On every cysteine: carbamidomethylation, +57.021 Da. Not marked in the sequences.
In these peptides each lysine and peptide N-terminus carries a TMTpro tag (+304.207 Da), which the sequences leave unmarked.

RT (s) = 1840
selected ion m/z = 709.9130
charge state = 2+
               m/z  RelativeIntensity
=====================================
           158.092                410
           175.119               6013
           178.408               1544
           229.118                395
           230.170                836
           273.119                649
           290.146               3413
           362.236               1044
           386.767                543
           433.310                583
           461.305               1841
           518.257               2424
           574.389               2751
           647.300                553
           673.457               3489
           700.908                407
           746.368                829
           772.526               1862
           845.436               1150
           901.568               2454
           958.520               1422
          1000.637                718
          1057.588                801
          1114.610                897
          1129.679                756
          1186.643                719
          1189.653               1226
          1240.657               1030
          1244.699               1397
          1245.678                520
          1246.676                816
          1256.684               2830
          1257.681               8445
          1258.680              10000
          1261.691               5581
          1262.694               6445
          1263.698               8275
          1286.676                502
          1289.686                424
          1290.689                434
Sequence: GVIVVEVEDR (99%)
Elemental formula: C56[13C]7H108N14[15N]2O20 | Calculated mass: 1417.8101 Da | Bond coverage: 9 of 9 | Source protein: Translational activator of cytochrome c oxidase 1 (TACO1, Q9BSH4) | Location: 187-196 | Taxon: Homo sapiens | Neutral mass: 1417.811 Da | Order taken from the database: none
Matched peaks:
  158.092 y1-NH3+
  175.119 y1+
  229.118 int. VE
  273.119 y2-NH3+
  290.146 y2+
  362.236 b1+
  433.310 a2+
  461.305 b2+
  518.257 y4+
  574.389 b3+
  647.300 y5+
  673.457 b4+
  700.908 parent-H2O++
  746.368 y6+
  772.526 b5+
  845.436 y7+
  901.568 b6+
  958.520 y8+
  1000.637 b7+
  1057.588 y9+
  1129.679 b8+
  1244.699 b9+

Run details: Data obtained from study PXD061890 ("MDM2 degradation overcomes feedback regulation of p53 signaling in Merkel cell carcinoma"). This sample is of Homo sapiens origin. Digest: trypsin. Mass spectrometer Orbitrap Fusion Lumos, fragmentation HCD.